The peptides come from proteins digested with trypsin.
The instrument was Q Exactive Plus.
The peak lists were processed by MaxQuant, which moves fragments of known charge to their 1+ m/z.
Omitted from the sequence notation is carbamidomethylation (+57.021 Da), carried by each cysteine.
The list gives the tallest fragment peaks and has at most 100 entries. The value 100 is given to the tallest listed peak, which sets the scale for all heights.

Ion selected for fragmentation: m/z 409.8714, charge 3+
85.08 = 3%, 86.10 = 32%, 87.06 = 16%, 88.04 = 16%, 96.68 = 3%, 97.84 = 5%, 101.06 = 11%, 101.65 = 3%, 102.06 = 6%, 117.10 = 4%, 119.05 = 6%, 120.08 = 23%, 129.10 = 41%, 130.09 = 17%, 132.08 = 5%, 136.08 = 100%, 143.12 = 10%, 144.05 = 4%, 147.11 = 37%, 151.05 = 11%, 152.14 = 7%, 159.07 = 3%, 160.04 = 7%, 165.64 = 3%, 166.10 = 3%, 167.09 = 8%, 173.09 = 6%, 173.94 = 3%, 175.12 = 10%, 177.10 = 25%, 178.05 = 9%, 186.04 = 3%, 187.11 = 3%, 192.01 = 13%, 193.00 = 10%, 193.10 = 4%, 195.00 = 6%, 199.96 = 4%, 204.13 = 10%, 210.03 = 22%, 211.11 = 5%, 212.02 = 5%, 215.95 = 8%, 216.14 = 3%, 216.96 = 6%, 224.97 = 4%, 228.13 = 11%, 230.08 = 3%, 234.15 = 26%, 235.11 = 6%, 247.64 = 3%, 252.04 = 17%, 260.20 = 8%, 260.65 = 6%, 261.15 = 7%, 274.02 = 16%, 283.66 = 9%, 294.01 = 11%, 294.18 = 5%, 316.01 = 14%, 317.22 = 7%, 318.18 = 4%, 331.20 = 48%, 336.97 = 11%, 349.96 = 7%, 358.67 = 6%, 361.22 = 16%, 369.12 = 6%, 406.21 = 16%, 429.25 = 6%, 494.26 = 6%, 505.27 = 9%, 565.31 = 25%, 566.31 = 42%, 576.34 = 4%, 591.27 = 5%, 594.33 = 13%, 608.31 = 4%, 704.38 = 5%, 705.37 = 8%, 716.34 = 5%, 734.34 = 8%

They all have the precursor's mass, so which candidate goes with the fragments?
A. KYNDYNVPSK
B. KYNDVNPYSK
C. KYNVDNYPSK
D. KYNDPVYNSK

The answer is KYNVDNYPSK, option C.

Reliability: high, 99%
Interpreted peaks: 147.11 = y1+, 234.15 = y2+, 331.20 = y3+, 166.10 = y3++, 494.26 = y4+, 247.64 = y4++, 608.31 = y5+, 406.21 = b3+, 505.27 = b4+, 734.34 = b6+, 129.10 = y1-H2O+, 130.09 = y1-NH3+, 216.14 = y2-H2O+, 591.27 = y5-NH3+, 716.34 = b6-H2O+, 358.67 = b6-H2O++, 87.06 = imm(N), 88.04 = imm(D), 136.08 = imm(Y)